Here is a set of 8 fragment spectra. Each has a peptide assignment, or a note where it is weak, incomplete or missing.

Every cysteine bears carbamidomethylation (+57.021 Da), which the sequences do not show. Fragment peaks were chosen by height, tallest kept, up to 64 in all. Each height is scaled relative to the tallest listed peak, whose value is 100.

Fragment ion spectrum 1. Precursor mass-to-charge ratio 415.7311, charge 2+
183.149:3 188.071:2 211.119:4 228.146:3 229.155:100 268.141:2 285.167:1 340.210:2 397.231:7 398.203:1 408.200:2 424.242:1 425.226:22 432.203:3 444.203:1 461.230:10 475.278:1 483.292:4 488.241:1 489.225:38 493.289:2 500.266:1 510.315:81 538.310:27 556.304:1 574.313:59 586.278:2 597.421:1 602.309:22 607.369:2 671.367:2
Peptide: ARGM(ox)GLPL - good
Source protein: Probable citrate synthase, mitochondrial (cts-1, P34575) | Species: Caenorhabditis elegans
Interpreted peaks:
211.119,b2-NH3
228.146,b2
229.155,y2
268.141,b3-NH3
285.167,b3
425.226,b5-CH4SO
432.203,b4
461.230,a5
489.225,b5
538.310,b6-CH4SO
574.313,a6
602.309,b6

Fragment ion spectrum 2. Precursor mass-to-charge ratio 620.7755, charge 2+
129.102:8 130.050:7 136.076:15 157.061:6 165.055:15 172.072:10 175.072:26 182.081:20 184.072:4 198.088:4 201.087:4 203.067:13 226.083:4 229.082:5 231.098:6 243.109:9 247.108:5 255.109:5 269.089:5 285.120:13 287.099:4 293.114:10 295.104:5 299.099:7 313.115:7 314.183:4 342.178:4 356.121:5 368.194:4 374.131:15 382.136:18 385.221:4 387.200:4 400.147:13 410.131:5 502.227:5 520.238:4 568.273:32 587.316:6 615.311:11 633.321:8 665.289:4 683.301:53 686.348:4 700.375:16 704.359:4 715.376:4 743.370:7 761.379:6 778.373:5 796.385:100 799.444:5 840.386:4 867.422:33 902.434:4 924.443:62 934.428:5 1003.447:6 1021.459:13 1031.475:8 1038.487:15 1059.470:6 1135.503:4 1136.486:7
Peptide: DSNGALDRTEY - firm
Source protein: Reticulocalbin-3 (calu-1, G5EBH7) | Species: Caenorhabditis elegans
Interpreted peaks:
136.076,imm(Y)
172.072,int(NG)
175.072,a2
182.081,y1
203.067,b2
231.098,int(TE)
243.109,int(NGA)
293.114,y2-H2O
299.099,b3-H2O
356.121,b4-H2O
374.131,b4
385.221,int(LDR)
387.200,int(RTE)
502.227,int(DRTE)
568.273,y4
665.289,y5-H2O
683.301,y5
778.373,y6-H2O
796.385,y6
867.422,y7
924.443,y8
1021.459,y9-NH3
1031.475,a10
1038.487,y9
1059.470,b10

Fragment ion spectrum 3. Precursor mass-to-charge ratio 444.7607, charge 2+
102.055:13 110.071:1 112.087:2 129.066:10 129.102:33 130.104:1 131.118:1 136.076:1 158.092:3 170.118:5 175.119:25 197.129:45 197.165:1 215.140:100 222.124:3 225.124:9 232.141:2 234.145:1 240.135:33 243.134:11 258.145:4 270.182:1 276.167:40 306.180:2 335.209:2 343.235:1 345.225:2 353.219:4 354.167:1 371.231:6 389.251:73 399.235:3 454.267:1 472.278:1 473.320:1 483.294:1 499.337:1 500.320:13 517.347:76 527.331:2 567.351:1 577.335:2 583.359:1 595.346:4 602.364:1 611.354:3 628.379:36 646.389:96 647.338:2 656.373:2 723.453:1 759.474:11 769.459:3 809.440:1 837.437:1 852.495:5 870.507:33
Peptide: not identified

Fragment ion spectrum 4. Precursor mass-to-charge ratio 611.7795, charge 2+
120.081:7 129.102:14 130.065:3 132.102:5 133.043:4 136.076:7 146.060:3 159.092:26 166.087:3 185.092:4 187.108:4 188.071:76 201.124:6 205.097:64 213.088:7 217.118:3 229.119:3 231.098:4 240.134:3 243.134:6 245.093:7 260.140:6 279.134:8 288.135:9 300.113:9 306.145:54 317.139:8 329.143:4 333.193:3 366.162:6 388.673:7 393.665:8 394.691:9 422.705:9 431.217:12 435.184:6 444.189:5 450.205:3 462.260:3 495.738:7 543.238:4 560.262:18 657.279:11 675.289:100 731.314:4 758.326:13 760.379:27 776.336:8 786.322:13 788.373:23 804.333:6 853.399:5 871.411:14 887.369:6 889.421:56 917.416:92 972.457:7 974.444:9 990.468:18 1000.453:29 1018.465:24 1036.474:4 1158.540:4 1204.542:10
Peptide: CRKDDLETW - good
Interpreted peaks:
133.043,a1
159.092,imm(W)
201.124,int(DL-CO)
205.097,y1
213.088,int(ET-H2O)
229.119,int(DL)
231.098,int(ET)
243.134,int(LE)
288.135,y2-H2O
300.113,b2-NH3
306.145,y2
317.139,b2
329.143,b5-H2O++
394.691,b6++
435.184,y3
450.205,b7-H2O++
543.238,b4-NH3
560.262,b4
657.279,b5-H2O
675.289,b5
760.379,a6
788.373,b6
889.421,a7
917.416,b7
990.468,a8
1000.453,b8-H2O
1018.465,b8

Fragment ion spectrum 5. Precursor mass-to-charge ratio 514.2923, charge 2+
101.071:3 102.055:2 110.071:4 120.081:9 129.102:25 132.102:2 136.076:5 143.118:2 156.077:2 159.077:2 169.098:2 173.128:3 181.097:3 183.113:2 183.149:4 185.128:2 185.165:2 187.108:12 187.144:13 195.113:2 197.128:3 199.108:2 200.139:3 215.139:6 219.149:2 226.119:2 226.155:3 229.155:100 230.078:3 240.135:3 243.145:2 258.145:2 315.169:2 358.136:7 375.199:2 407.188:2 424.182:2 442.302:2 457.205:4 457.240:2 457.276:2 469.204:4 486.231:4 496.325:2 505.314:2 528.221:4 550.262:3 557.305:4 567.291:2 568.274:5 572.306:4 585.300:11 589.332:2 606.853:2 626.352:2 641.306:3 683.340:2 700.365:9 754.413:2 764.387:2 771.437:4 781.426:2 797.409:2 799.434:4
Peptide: TLKNDQVPL - good
Source protein: Electron transfer flavoprotein-ubiquinone oxidoreductase, mitochondrial (let-721, Q11190) | Species: Caenorhabditis elegans
Interpreted peaks:
101.071,imm(Q)
132.102,y1
187.144,a2
197.128,b2-H2O
215.139,b2
229.155,y2
230.078,int(ND)
243.145,int(KN)
358.136,int(NDQ)
457.205,int(NDQV)
457.276,b4
486.231,int(KNDQ)
572.306,b5
683.340,b6-NH3
700.365,b6
771.437,a7
781.426,b7-H2O
799.434,b7

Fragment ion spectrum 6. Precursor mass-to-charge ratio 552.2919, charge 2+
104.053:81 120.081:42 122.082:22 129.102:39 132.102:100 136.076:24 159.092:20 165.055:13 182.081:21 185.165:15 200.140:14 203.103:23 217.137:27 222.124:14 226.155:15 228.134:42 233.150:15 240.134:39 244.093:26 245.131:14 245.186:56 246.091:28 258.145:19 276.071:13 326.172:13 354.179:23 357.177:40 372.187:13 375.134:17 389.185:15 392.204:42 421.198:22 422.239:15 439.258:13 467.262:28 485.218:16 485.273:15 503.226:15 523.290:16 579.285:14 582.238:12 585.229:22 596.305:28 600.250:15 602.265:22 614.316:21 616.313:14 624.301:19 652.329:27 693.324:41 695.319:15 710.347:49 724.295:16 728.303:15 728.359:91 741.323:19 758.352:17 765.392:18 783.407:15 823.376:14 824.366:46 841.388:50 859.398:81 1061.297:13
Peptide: EKNLENMIL - good
Interpreted peaks:
104.053,imm(M)
132.102,y1
200.140,int(NL-CO)
217.137,int(MI-CO)
228.134,int(NL)
240.134,b2-H2O
244.093,int(EN)
245.131,int(MI)
245.186,y2
246.091,int(NM)
258.145,b2
354.179,b3-H2O
357.177,int(NLE)
372.187,b3
375.134,int(ENM)
421.198,b7-H2O++
467.262,b4-H2O
485.273,b4
596.305,b5-H2O
614.316,b5
710.347,b6-H2O
728.359,b6
841.388,b7-H2O
859.398,b7

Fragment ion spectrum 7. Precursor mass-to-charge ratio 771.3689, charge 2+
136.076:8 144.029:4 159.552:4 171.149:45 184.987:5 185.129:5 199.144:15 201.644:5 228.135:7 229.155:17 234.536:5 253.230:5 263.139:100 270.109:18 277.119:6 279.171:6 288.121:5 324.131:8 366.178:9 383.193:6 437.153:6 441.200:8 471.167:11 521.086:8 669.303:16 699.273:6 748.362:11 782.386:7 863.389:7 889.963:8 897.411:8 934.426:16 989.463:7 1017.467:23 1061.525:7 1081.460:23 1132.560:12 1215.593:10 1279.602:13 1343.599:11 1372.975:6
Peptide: VVGPDLDIHDAM(ox)PF - good
Source protein: Nuclear RNA export factor 1 (nxf-1, Q9XVS7) | Species: Caenorhabditis elegans
Interpreted peaks:
171.149,a2
199.144,b2
263.139,y2
270.109,int(GPD)
324.131,int(HDA)
366.178,int(DIH)
383.193,int(GPDL)
441.200,int(PDLD)
471.167,int(HDAM(ox))
669.303,y6-CH4SO
782.386,y7-CH4SO
897.411,y8-CH4SO
1061.525,b10
1132.560,b11
1279.602,b12
1343.599,y12

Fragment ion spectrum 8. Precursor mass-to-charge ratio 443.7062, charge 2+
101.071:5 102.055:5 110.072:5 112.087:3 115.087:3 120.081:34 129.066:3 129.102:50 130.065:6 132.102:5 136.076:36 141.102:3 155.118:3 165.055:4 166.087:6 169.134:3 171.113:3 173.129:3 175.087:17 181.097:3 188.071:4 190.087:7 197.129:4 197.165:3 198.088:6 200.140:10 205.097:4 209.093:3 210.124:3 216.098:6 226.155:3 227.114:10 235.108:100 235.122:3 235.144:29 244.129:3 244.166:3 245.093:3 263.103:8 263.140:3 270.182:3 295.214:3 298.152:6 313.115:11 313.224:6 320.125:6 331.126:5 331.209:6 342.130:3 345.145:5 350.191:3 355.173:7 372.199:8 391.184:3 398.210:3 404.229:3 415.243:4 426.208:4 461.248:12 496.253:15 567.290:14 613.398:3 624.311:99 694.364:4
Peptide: DFGASRAY - tentative
Interpreted peaks:
101.071,int(GA-CO)
112.087,imm(R-NH3)
120.081,imm(F)
129.066,int(GA)
136.076,imm(Y)
198.088,int(GAS-H2O)
205.097,int(FG)
216.098,int(GAS)
235.108,a2
245.093,b2-H2O
263.103,b2
320.125,b3
372.199,int(GASR)
496.253,y4
567.290,y5
624.311,y6

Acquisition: Taxon: Caenorhabditis elegans. Cleavage enzyme: chymotrypsin.